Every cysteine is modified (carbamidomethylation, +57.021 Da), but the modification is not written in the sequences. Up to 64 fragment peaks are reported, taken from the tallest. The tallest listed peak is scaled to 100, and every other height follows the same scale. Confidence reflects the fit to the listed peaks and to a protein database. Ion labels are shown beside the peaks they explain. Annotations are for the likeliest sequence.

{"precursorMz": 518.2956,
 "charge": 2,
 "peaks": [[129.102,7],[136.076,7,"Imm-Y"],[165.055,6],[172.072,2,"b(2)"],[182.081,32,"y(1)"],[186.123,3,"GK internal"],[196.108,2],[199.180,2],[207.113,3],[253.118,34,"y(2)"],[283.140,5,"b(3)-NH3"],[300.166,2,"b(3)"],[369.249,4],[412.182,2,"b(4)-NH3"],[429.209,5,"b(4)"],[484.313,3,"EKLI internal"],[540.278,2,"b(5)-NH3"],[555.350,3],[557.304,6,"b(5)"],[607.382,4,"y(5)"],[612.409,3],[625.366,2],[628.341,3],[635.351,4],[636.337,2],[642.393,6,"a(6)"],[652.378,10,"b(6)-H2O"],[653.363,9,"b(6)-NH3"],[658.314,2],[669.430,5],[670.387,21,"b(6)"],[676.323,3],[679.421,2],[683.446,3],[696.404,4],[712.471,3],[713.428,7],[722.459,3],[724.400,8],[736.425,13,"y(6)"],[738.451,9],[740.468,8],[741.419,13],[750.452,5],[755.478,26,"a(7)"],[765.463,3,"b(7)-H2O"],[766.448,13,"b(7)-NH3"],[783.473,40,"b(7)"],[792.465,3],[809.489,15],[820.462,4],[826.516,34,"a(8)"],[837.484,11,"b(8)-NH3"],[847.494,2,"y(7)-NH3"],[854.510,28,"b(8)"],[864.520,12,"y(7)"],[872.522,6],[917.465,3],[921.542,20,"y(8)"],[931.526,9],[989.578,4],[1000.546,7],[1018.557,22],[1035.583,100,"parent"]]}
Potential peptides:
  NGKEKLIAY - 99%
Modified residues: none
Calculated mass: 1034.5760 Da
Precursor mass error: +0.6 ppm
Bonds covered: 8 of 8
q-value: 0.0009
Source protein: Alpha-1,3-mannosyl-glycoprotein 4-beta-N-acetylglucosaminyltransferase A (MGAT4A, Q9UM21)
Order taken from the database: none

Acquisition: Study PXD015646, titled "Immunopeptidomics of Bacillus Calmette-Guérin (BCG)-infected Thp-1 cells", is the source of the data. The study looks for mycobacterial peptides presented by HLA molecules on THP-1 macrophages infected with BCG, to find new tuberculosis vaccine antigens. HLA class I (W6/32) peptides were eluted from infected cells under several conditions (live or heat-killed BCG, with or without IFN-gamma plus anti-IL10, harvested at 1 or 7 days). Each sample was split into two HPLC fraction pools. The sample: organism: Homo sapiens infected with Mycobacterium bovis BCG; strain: THP-1; material: macrophage-like cells (PMA-differentiated); treatment: infection with BCG-GFP; extract: HLA class I-bound peptides (W6/32 immunoprecipitation); fraction: pooled even HPLC fractions. Digestion: none; peptides measured without protease treatment. The spectra were recorded on Orbitrap Fusion Lumos.